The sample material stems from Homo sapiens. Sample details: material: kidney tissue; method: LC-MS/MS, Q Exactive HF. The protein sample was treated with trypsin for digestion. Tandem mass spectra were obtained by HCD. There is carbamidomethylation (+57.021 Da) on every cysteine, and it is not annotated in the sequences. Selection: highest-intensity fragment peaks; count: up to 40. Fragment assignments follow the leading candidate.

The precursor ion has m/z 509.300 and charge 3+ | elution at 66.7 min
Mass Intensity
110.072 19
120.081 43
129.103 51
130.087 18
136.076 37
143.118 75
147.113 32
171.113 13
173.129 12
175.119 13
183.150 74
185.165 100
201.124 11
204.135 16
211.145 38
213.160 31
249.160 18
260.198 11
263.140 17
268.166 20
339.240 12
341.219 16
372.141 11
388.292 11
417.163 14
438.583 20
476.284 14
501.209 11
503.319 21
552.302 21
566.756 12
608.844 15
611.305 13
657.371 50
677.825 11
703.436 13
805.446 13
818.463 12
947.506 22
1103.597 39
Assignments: y1 at 147.11 | y2 at 260.20 | y3 at 388.29 | y4 at 503.32 | y6 at 703.44 | y7 at 818.46 | y8 at 947.51 | y10 at 1103.60 | y10++ at 552.30 | y11++ at 608.84 | y12++ at 657.37 | y12+++ at 438.58 | b2 at 213.16 | y1-H2O at 129.10 | y1-NH3 at 130.09 | b8-H2O at 805.45 | a2 at 185.17 | internal-LG-CO at 143.12 | internal-LG at 171.11 | internal-TV-CO at 173.13 | internal-LP-CO at 183.15 | internal-TV at 201.12 | internal-LP at 211.15 | internal-PLG at 268.17 | internal-PLGVED at 611.31
Candidates:
1. VLPLGVEDTVDKLK | very strong
Modifications: none; Share of listed intensity explained: 74%; Cleavages seen: 10 of 13; Protein: Bromodomain and PHD finger-containing protein 3 (BRPF3, Q9ULD4); Organism: Homo sapiens; Measured neutral mass: 1524.878 Da; Order taken from the database: V1-L2, G5-V6, T9-V10